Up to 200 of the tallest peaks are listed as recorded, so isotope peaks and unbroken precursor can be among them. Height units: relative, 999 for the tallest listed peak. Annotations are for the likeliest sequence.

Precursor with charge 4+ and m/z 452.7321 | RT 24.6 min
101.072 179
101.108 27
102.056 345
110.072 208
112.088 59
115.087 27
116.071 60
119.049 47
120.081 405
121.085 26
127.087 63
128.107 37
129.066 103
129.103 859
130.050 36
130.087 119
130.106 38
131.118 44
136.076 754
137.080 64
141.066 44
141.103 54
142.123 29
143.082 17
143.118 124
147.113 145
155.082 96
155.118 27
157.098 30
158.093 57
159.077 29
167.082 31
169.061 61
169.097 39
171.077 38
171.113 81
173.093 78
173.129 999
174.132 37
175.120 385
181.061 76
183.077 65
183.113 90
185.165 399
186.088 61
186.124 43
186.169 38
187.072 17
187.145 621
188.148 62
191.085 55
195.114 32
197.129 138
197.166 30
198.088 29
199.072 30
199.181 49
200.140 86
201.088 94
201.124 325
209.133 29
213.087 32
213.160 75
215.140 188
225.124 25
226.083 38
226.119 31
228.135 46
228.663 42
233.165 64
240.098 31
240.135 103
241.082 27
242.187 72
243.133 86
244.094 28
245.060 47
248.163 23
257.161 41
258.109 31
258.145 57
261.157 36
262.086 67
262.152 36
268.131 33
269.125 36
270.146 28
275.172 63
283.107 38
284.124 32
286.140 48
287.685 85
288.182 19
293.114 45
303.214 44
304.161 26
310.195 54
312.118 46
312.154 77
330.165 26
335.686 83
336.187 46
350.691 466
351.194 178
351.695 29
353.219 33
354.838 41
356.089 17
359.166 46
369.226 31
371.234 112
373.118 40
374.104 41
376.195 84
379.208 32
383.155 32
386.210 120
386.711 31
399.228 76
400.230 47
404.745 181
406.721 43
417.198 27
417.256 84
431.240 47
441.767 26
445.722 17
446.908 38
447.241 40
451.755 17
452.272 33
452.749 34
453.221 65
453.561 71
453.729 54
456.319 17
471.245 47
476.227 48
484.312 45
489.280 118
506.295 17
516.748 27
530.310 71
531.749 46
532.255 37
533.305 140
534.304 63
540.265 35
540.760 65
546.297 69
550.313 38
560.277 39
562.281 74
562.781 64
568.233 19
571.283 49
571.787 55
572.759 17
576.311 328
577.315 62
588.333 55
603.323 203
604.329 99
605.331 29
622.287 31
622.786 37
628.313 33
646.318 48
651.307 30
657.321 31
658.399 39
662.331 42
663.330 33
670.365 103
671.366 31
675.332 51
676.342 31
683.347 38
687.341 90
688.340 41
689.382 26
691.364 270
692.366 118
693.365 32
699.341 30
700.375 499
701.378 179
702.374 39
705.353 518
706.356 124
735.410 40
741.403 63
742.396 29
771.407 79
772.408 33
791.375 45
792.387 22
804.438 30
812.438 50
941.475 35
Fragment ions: y1 +R at 175.120 | y2 +K at 303.214 | y3 +N at 417.256 | y3^2 at 209.133 | y4 +E at 546.297 | y5 +G at 603.323 | y6 +P at 700.375 | y6^2 at 350.691 | y7 +A at 771.407 | y7^2 at 386.210 | y9^2 +NM(ox) at 516.748 | b2 +LK at 242.187 | b3 +E at 371.234 | b4 +I at 484.312 | y1-NH3 at 158.093 | y6-NH3 at 683.347 | y10-NH3^2 at 572.759 | b3-H2O at 353.219 | a4 at 456.319 | APG internal at 226.119 | PGE internal at 284.124 | Imm-K at 101.108 | Imm-E at 102.056 | Imm-R-NH3 at 112.088 | Imm-Y at 136.076 | Imm-Y iso1 at 137.080 | y6^2 iso1 at 351.194 | y6^2 iso2 at 351.695 | y7^2 iso1 at 386.711 | y5 iso1 at 604.329 | y5 iso2 at 605.331 | y6 iso1 at 701.378 | y7 iso1 at 772.408
Call: LKEIYENM(ox)APGENKR
Assignment confidence: secure
PTMs: oxidation on M8
Formula: C77H126N22O26S
Calculated mass: 1806.8934 Da
Error: +3.2 ppm
Intensity explained: 24%
Source protein: 26S proteasome non-ATPase regulatory subunit 2 (PSMD2, Q13200)
Location: 106-120
Order not fixed by the main ion series: L1-K2, Y5-E6, N7-M8

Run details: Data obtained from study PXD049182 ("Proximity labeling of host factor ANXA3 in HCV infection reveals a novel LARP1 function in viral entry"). The study looks for host proteins near annexin A3 (ANXA3) in hepatitis C virus-infected hepatoma cells, using BioID2 proximity labeling with SILAC quantification. ANXA3-BioID2 or BioID2-only cells, HCV-infected or uninfected, were biotin-labeled. Sample conditions: organism: Homo sapiens; hepatitis C virus; strain: Huh7.5; material: cell lysate streptavidin pull-down; extract: biotinylated proteins, streptavidin enrichment, in-gel trypsin digest. The protein sample was treated with trypsin for digestion. Measured on Q Exactive (HCD).